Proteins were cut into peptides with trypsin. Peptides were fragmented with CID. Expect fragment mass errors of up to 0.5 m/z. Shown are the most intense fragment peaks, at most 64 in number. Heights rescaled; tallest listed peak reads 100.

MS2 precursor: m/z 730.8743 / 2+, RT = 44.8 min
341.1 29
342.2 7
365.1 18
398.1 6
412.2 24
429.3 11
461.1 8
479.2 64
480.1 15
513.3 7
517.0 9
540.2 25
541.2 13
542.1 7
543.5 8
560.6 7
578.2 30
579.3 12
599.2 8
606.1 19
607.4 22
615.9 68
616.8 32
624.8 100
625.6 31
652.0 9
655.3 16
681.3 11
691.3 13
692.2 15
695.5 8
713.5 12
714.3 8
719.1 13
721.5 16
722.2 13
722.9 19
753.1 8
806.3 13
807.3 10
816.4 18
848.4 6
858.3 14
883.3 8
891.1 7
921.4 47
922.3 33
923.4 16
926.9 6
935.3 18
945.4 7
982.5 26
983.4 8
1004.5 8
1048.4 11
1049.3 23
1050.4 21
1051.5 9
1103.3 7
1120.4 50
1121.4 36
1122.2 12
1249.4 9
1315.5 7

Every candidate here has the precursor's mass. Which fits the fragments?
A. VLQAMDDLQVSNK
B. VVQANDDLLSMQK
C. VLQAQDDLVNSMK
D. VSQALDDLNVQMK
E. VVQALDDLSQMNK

Answer: C
Number of matched b and y ions: 8 for A, 4 for B, 18 for C, 1 for D and 3 for E.

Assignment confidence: highly likely
Alternative assignments: VLQAQDDLVNAM(+15.99)K [less likely]
Marked peaks for the leading candidate: y3 = 365.1; y4 = 479.2; y5 = 578.2; y6 = 691.3; y7 = 806.3; y8 = 921.4; y9 = 1049.3; y10 = 1120.4; y10^2+ = 560.6; y11^2+ = 624.8; y12^2+ = 681.3; b3 = 341.1; b4 = 412.2; b5 = 540.2; b6 = 655.3; b8 = 883.3; b9 = 982.5; y10-NH3 = 1103.3; y11-H2O^2+ = 615.9; b7-NH3 = 753.1; y4 13C = 480.1; y5 13C = 579.3; y8 13C = 922.3; b9 13C = 983.4; y10 13C = 1121.4